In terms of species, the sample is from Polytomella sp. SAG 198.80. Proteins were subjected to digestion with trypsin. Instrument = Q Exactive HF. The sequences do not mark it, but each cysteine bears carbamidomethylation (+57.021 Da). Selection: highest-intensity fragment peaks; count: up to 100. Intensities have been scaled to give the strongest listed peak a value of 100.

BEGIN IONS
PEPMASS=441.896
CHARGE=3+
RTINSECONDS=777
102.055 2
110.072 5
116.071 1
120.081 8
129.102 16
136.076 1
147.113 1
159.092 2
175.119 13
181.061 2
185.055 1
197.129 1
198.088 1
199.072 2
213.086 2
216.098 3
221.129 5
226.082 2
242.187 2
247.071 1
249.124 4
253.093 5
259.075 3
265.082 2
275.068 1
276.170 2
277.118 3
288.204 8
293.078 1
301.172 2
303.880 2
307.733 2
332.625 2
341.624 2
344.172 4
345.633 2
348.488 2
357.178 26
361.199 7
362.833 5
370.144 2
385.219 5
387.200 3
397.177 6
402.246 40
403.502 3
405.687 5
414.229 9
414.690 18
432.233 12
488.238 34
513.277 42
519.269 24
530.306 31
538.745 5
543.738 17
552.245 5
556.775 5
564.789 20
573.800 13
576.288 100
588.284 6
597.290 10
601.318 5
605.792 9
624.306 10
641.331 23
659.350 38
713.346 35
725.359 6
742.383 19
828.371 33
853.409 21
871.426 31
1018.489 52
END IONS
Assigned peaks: y1 +R 175.119, y2 +L 288.204, y3 +N 402.246, y4 +Q 530.306, y5 +E 659.350, b2 +IK 242.187, y3-NH3 385.219, y4-NH3 513.277, y6-CH4SO 742.383, y7-CH4SO 871.426, y9-NH3 2+ 597.290, imm(E) 102.055, imm(F) 120.081
First choice: IKFEM[Oxidation]EQNLR, probability 0.99
Modifications: oxidation on M5
Formula: C57H94N16O18S
Theoretical neutral mass: 1322.6653 Da
Cleavages seen: 6 of 9
Measured neutral mass: 1322.666 Da